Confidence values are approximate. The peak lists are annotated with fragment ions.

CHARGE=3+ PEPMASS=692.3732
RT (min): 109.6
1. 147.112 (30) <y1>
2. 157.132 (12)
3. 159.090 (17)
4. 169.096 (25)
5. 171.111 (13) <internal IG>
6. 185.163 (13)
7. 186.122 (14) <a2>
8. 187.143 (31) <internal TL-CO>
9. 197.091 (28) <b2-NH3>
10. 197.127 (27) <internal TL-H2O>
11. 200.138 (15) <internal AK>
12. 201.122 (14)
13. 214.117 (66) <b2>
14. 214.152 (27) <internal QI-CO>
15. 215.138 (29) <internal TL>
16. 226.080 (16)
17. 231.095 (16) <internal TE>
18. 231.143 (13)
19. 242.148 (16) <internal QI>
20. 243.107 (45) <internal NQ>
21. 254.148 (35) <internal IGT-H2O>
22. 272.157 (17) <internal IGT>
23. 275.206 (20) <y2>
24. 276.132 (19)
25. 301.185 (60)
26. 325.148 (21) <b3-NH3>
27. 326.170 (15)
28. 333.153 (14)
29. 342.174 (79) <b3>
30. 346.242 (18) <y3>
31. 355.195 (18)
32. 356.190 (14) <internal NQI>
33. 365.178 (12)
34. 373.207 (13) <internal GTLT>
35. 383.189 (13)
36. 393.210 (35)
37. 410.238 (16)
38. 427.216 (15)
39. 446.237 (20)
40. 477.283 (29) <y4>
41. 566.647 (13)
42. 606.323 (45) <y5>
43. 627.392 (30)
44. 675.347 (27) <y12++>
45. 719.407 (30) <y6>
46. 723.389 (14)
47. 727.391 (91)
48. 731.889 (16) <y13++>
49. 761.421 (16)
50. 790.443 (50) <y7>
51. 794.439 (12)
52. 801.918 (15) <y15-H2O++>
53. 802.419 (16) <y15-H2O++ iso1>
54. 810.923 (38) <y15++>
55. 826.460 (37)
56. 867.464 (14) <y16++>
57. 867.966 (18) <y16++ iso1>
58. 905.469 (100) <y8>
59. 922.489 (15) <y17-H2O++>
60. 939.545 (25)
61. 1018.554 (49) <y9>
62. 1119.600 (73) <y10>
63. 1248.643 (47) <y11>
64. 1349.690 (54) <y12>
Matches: {"VNQIGTLTETLDAIEMAKK": "near certain, 99%"}
Molecular formula: C89H155N23O31S
Monoisotopic mass: 2074.0980 Da
Error: -0.1 ppm
Intensity explained: 67%
Bonds covered: 16 of 18
Order taken from the database: V1-N2, G5-T6

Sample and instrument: Proteins were subjected to digestion with trypsin. Recorded with HCD fragmentation (instrument: Q Exactive Plus).